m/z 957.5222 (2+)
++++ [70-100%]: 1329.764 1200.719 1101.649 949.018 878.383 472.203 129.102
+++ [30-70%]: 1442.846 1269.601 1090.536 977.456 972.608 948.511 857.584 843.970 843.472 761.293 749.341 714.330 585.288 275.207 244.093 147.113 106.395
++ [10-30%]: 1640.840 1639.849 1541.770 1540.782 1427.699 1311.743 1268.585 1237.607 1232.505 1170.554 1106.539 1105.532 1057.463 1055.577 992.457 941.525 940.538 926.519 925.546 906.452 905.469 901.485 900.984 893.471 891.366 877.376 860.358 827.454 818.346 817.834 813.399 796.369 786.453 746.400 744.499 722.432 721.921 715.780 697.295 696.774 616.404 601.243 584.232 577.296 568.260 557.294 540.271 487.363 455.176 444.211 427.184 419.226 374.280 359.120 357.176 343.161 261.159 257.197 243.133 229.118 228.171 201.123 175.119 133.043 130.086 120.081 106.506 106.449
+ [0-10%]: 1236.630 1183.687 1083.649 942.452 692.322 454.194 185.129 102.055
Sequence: LDNELEVEDLKELVKK, probability 0.99
Monoisotopic mass: 1913.0357 Da | Residues whose order the peaks leave open: none
Identified fragments: y_1 147.113; y_2 275.207; y_3 374.280; y_4 487.363; y_5 616.404; y_6 744.499; y_7 857.584; y_8 972.608; y_9 1101.649; y_10 1200.719; y_11 1329.764; y_12 1442.846; y_12^2 721.921; y_13^2 786.453; y_14^2 843.472; y_15^2 900.984; b_2 229.118; b_3 343.161; b_4 472.203; b_5 585.288; b_6 714.330; b_7 813.399; b_8 942.452; b_9 1057.463; b_10 1170.554; b_12 1427.699; b_13 1540.782; b_14 1639.849; y_1-H2O 129.102; y_1-NH3 130.086; y_2-H2O 257.197; y_9-H2O 1083.649; y_10-NH3 1183.687; y_11-H2O 1311.743; b_4-H2O 454.194; b_4-NH3 455.176; b_5-NH3 568.260; b_6-NH3 697.295; b_7-NH3 796.369; a_2 201.123; a_4 444.211; a_5 557.294; p-H2O^2 948.511; p-NH3^2 949.018; internal VK 228.171; internal EL 243.133; internal NE 244.093; internal NEL 357.176; internal DNE 359.120; imm E 102.055; y_14^2 isotope 843.970; y_15^2 isotope 901.485; b_14 isotope 1640.840
Probable co-eluting peptide: LADC[+57.0215]SSKDPEEC[+57.0215]ELFLVEGDSAGGSAK, 3+, precursor 957.76. Ions: b_2 185.129; y_5 419.226; y_7 577.296; y_8 692.322; y_9 749.341; b_8 877.376; y_10 878.383; y_11 977.456; y_12 1090.536; b_11 1232.505; y_13 1237.607

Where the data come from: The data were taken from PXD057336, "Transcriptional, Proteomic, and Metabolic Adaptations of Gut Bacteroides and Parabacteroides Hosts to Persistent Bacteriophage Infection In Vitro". Digestion enzyme: trypsin. Acquisition: HCD on Orbitrap Exploris 480.